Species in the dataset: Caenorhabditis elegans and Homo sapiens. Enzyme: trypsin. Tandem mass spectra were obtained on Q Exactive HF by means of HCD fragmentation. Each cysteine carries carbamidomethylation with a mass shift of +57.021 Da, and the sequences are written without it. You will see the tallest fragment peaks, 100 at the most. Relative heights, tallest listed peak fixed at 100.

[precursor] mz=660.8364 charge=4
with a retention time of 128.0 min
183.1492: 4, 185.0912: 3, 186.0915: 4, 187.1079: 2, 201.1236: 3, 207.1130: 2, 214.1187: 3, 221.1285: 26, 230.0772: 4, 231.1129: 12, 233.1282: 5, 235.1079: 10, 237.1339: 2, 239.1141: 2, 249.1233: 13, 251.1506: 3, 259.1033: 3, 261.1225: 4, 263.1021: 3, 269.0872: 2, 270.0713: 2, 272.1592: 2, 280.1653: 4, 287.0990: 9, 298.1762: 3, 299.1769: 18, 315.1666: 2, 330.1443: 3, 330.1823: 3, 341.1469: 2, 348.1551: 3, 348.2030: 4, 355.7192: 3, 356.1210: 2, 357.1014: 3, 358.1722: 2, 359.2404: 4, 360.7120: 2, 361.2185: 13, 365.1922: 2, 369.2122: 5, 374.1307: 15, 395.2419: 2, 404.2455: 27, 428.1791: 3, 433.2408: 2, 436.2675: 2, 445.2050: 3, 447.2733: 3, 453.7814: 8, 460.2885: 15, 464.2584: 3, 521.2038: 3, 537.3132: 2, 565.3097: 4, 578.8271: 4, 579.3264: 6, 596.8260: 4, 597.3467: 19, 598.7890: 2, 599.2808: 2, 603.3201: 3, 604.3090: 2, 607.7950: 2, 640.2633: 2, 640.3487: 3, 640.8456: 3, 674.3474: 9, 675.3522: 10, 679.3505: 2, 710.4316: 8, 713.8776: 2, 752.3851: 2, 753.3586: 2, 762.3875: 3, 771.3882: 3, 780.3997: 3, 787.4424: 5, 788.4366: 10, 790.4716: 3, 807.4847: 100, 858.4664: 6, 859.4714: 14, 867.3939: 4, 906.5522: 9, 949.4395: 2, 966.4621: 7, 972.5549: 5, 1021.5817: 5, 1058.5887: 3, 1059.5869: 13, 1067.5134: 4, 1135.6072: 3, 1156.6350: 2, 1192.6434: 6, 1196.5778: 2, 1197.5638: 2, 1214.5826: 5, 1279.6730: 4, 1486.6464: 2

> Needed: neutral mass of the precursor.
It comes to 2639.316 Da, via (m/z − 1.00728) × 4.

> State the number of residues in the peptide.
24 residues in total.

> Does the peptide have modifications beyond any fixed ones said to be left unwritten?
No, nothing to report.

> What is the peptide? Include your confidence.
FTVNLHTNTADFSGNDVPLHVSVR 99%

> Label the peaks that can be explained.
361.2185,y3+
460.2885,y4+
597.3467,y5+
299.1769,y5++
710.4316,y6+
355.7192,y6++
807.4847,y7+
404.2455,y7++
906.5522,y8+
453.7814,y8++
1021.5817,y9+
1192.6434,y11+
596.8260,y11++
1279.6730,y12+
713.8776,y13++
771.3882,y14++
249.1233,b2+
1214.5826,b11+
607.7950,b11++
753.3586,b14++
395.2419,y7-H2O++
762.3875,y14-H2O++
231.1129,b2-H2O+
330.1823,b3-H2O+
445.2050,b4-NH3+
1196.5778,b11-H2O+
1197.5638,b11-NH3+
598.7890,b11-H2O++
599.2808,b11-NH3++
221.1285,a2+
187.1079,int(VS)
201.1236,int(TV)
207.1130,int(FS-CO)
214.1187,int(VN)
230.0772,int(ND)
235.1079,int(FS)
237.1339,int(HV)
239.1141,int(HT)
251.1506,int(LH)
259.1033,int(SGN)
263.1021,int(DF)
287.0990,int(GND)
315.1666,int(TVN)
348.2030,int(PLH)
365.1922,int(NLH)
374.1307,int(SGND)
447.2733,int(VPLH)
464.2584,int(VNLH)
Another precursor seems to contribute: YPSLAIAEDIAR/2 at m/z 659.85, with b2+ 261.1225, b3+ 348.1551, y3+ 359.2404, y6+ 674.3474, y8+ 858.4664, y10+ 1058.5887